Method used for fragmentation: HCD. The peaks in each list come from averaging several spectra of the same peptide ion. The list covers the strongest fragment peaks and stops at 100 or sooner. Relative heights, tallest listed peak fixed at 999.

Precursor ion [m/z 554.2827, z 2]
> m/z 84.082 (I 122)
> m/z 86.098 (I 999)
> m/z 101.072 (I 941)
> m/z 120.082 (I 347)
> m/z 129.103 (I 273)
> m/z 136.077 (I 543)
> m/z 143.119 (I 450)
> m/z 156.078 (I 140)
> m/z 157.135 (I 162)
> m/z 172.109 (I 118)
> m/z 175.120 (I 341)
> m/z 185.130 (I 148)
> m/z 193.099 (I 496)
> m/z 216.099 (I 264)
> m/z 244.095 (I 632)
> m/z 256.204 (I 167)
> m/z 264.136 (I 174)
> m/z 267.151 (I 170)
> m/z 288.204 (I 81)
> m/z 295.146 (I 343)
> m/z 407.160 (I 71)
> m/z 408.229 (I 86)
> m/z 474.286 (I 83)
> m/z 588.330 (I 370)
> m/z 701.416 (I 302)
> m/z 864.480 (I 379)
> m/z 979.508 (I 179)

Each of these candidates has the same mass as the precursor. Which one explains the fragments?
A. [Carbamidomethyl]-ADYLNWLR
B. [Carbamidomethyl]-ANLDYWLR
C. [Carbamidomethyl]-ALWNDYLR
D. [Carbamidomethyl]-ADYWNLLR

Answer: A
b and y ions that find a matching peak: 9 for A, 4 for B, 3 for C and 7 for D.

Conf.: fairly high
What each peak is:
y1: 175.120
y2: 288.204
y3: 474.286
y4: 588.330
y5: 701.416
y6: 864.480
y7: 979.508
b2: 244.095
b3: 407.160
a1: 101.072
a2: 216.099
L/I immonium: 86.098
Y immonium: 136.077